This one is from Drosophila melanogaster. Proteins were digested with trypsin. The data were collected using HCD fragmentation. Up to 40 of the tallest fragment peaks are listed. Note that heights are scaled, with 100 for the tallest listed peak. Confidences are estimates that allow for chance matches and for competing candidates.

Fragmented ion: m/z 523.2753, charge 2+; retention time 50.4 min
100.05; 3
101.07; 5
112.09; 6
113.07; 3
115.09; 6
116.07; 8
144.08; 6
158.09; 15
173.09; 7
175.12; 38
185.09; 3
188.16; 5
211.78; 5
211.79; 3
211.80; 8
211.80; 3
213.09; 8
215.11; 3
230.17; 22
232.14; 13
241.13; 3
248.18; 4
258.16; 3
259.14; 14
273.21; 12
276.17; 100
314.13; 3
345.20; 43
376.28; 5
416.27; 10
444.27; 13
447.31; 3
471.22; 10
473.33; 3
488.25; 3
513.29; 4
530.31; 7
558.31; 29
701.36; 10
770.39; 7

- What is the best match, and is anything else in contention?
  [TMT6plex]-DVNPDTR
Confidence: 0.99

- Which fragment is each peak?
  112.09,immonium R-NH3
158.09,y1-NH3+
175.12,y1+
185.09,internal PD-CO
213.09,internal PD
230.17,whole tag
258.16,y2-H2O+
259.14,y2-NH3+
276.17,y2+
314.13,internal PDT
345.20,b1+
416.27,a2+
444.27,b2+
471.22,y4-NH3+
488.25,y4+
530.31,a3+
558.31,b3+
701.36,y6+
770.39,b5+

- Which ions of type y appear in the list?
  y1, y2, y4 and y6.

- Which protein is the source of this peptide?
  Histone deacetylase complex subunit SAP18 (Bin1, Q9VEX9), residues 72 to 78.

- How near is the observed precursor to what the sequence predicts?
  The computed m/z is 523.2774; the error is therefore -4.0 ppm.

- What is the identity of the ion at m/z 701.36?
  What appears at m/z 701.36 is y6+, namely the last 6 residues (VNPDTR), charge 1+.